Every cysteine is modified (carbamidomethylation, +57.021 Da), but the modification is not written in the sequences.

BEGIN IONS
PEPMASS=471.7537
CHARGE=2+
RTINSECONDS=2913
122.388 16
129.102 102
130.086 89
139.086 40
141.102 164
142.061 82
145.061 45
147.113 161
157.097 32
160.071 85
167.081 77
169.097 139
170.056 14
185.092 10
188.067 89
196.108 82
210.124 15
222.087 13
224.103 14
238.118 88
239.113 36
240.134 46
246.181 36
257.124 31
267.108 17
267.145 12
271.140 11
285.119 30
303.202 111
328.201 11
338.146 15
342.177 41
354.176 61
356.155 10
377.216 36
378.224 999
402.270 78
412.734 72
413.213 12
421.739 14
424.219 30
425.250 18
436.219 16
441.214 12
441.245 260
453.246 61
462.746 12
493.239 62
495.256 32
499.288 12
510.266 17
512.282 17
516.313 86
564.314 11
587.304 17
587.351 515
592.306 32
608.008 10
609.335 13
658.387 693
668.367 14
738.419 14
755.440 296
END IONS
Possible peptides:
1. (carb)-GSPAANVGVK (confidence 85%)
Chemical formula: C39H67N13O14
Calculated mass: 941.4930 Da
Precursor mass error: -0.2 ppm
Share of listed intensity explained: 80%
Backbone bonds with an ion: 9 of 9
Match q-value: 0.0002
From protein: Transthyretin (TTR, O46375)
Position in protein: 42-51
Organism: Bos taurus
Fragment annotation: 147.113 (y1), 246.181 (y2), 303.202 (y3), 402.270 (y4), 516.313 (y5), 587.351 (y6), 658.387 (y7), 755.440 (y8), 378.224 (y8++), 421.739 (y9++), 188.067 (b2), 285.119 (b3), 356.155 (b4), 129.102 (y1-H2O), 130.086 (y1-NH3), 499.288 (y5-NH3), 738.419 (y8-NH3), 412.734 (y9-H2O++), 170.056 (b2-H2O), 267.108 (b3-H2O), 338.146 (b4-H2O), 160.071 (a2), 257.124 (a3), 462.746 (p-H2O++), 141.102 (int PA-CO), 157.097 (int VG), 167.081 (int SP-H2O), 169.097 (int PA), 185.092 (int SP), 240.134 (int PAA), 271.140 (int NVG), 342.177 (int ANVG), 354.176 (int PAAN), 453.246 (int PAANV), 510.266 (int PAANVG)

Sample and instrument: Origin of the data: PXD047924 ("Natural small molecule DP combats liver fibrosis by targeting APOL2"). Material from Homo sapiens was analysed. Recorded for this sample: strain: LX-2; material: hepatic stellate cells (live-cell labeling); comparison: 10 µM DP-PT probe versus no-probe control. Enzyme: trypsin. Instrument: Q Exactive, HCD.